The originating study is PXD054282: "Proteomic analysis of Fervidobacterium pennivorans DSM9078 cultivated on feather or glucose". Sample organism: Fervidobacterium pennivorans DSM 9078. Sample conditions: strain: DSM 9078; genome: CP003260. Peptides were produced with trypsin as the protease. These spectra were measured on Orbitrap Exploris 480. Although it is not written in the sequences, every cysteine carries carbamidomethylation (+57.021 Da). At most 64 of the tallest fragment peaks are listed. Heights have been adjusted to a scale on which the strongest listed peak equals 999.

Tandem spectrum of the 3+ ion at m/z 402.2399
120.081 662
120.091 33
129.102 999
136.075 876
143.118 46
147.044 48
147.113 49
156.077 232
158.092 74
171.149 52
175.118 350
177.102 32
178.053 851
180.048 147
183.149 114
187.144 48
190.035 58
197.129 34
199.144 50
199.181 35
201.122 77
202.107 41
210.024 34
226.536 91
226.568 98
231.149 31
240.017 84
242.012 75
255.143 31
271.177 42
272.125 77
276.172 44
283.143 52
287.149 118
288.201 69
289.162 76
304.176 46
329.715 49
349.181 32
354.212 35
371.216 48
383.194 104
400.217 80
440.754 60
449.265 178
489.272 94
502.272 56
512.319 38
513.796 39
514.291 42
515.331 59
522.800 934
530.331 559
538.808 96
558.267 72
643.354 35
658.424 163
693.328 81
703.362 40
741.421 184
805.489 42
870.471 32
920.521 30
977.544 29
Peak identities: 175.118 is y1; 288.201 is y2; 530.331 is y4; 658.424 is y5; 329.715 is y5(2+); 805.489 is y6; 920.521 is y7; 977.544 is y8; 489.272 is y8(2+); 538.808 is y9(2+); 400.217 is b4; 158.092 is y1-NH3; 271.177 is y2-NH3; 512.319 is y4-H2O; 383.194 is b4-NH3; 272.125 is int VGD; 120.081 is imm. F
Proposed peptide: KVGDFKELLR (almost certain)
Elemental formula: C55H93N15O15
Monoisotopic mass: 1203.6976 Da
Share of listed intensity explained: 28%
Bond coverage: 8 of 9
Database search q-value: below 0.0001
Organism: Fervidobacterium pennivorans
Precursor neutral mass: 1203.698 Da
Residues whose order the peaks leave open: E7-L8